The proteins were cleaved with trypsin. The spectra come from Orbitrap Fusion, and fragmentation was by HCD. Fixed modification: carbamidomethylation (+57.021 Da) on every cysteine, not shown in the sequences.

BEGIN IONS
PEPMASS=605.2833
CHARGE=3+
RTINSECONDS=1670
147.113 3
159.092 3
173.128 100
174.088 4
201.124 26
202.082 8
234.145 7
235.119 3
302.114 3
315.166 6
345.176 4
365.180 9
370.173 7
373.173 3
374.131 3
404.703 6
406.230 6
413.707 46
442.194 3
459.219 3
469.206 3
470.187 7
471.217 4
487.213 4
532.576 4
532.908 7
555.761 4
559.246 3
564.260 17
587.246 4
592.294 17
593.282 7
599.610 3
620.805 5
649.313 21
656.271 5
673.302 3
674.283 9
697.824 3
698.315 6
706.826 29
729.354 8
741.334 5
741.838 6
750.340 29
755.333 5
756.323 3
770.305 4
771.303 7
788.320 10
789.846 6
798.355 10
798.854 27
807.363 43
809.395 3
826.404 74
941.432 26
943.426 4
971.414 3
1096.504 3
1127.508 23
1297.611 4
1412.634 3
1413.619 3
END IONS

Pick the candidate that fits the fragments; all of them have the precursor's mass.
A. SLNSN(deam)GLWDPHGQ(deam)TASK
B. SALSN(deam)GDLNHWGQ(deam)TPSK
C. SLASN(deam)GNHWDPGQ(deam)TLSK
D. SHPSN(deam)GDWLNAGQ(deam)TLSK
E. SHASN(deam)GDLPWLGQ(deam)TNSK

Best fit: A
Per candidate, the matched b and y ions number 22 for A, 3 for B, 4 for C, 2 for D and 2 for E.

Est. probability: 0.99
Assigned peaks:
m/z 147.113: y1+
m/z 234.145: y2+
m/z 406.230: y4+
m/z 592.294: y6+
m/z 729.354: y7+
m/z 365.180: y7++
m/z 826.404: y8+
m/z 413.707: y8++
m/z 941.432: y9+
m/z 471.217: y9++
m/z 1127.508: y10+
m/z 564.260: y10++
m/z 620.805: y11++
m/z 1297.611: y12+
m/z 649.313: y12++
m/z 1412.634: y13+
m/z 706.826: y13++
m/z 750.340: y14++
m/z 807.363: y15++
m/z 201.124: b2+
m/z 315.166: b3+
m/z 755.333: b14++
m/z 404.703: y8-H2O++
m/z 697.824: y13-H2O++
m/z 698.315: y13-NH3++
m/z 741.334: y14-H2O++
m/z 798.355: y15-H2O++
m/z 798.854: y15-NH3++
m/z 971.414: b9-NH3+
m/z 173.128: a2+
m/z 599.610: parent-NH3+++
m/z 174.088: int NS-CO
m/z 202.082: int NS
m/z 235.119: int PH
m/z 302.114: int WD
m/z 373.173: int SN(deam)GL
m/z 374.131: int NSN(deam)G
m/z 159.092: Imm-W
m/z 741.838: y14-H2O++ iso1